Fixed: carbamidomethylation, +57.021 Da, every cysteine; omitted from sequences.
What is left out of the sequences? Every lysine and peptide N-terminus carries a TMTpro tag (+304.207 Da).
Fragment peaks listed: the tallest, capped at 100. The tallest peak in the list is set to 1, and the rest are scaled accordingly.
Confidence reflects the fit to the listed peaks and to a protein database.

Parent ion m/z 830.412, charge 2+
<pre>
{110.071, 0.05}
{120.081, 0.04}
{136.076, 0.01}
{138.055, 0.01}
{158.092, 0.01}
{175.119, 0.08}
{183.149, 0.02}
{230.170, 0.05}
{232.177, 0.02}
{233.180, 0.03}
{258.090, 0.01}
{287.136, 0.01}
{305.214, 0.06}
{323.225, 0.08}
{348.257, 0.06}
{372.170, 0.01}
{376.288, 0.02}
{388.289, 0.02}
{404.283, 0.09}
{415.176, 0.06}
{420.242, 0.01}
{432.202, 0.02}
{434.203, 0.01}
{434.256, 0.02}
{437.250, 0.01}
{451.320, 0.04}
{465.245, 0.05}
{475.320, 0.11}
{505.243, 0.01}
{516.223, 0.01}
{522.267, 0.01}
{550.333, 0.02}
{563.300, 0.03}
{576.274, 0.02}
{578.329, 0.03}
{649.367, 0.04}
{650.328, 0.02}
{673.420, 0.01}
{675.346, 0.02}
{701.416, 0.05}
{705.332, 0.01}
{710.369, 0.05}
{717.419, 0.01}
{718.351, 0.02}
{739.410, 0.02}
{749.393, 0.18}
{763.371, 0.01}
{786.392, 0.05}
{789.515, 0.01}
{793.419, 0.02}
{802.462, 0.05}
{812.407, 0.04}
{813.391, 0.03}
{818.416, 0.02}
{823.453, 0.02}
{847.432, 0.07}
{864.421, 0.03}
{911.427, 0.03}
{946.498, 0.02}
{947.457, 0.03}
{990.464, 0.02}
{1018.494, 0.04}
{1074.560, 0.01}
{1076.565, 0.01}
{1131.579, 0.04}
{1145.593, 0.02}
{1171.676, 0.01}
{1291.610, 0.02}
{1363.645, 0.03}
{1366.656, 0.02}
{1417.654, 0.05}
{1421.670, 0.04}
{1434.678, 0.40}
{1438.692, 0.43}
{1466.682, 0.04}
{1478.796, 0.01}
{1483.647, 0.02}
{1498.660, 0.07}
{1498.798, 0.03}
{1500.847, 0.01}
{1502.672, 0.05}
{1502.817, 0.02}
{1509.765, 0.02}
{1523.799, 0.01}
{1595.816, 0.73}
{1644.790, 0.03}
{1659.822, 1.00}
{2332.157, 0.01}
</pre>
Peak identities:
immonium F: 120.081
y1-NH3: 158.092
y1: 175.119
y2-NH3: 287.136
cleaved tag: 305.214
y3-NH3: 434.203
a1: 437.250
b1: 465.245
y4-NH3: 505.243
y4: 522.267
a2: 550.333
b2: 578.329
b3: 649.367
y5: 650.328
y6: 749.393
b5-CH4SO: 847.432
y7: 864.421
b5: 911.427
b6-CH4SO: 946.498
y8-CH4SO: 947.457
y9-CH4SO: 1018.494
b7-CH4SO: 1074.560
y10-CH4SO: 1131.579
b8-CH4SO: 1145.593
precursor: 1659.822
Suggested sequence: CLAM(ox)DVQAFER - 90%
Modifications: oxidation on M4
Elemental formula: C64[13C]7H115N17[15N]2O22S2
Bonds covered: 8 of 10
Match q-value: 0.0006
Source protein: cAMP-dependent protein kinase type II-beta regulatory subunit (Prkar2b, P12369)
Species: Rattus norvegicus
Neutral mass: 1658.809 Da
Stretches of unproven order: A8-E10

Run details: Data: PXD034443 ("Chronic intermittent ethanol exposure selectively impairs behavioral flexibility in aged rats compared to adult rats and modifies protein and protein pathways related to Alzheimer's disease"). This one is from Rattus norvegicus. The sample: material: hippocampus; time: aged (70 weeks old at start); tmt mix: ethanol gavage and water gavage rats; fraction: 19. Proteolysis: trypsin. Acquisition was done on Q Exactive HF.